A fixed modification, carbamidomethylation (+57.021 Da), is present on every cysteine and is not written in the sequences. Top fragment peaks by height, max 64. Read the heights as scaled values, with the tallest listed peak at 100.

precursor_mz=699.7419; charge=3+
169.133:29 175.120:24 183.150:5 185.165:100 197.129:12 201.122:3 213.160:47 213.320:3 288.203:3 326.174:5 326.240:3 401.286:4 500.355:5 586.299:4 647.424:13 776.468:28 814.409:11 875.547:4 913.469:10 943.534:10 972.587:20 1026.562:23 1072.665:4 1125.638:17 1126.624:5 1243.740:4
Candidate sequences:
#1 LVLDSIGRGDVPVEFVLIR (prob. 99%)
Error: +2.1 ppm | Explained intensity: 86% | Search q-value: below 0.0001 | From protein: Thioredoxin family protein (DC432_16035, A0A2T7VQR2) | Position in protein: 23-41 | Precursor neutral mass: 2096.204 Da
Interpreted peaks:
169.133 29 internal-VP-CO
175.120 24 y1
183.150 5 ?
185.165 100 a2
197.129 12 internal-VP
201.122 3 internal-SI
213.160 47 b2
213.320 3 ?
288.203 3 y2
326.174 5 internal-PVE
326.240 3 b3
401.286 4 y3
500.355 5 y4
586.299 4 ?
647.424 13 y5
776.468 28 y6
814.409 11 ?
875.547 4 y7
913.469 10 ?
943.534 10 ?
972.587 20 y8
1026.562 23 b10
1072.665 4 ?
1125.638 17 b11
1126.624 5 ?
1243.740 4 ?

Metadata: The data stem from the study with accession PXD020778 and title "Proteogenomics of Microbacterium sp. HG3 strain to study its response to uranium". The origin of the sample is Microbacterium sp. Experimental condition: strain: HG3. Protein digestion was performed with trypsin. The instrument used was Q Exactive HF.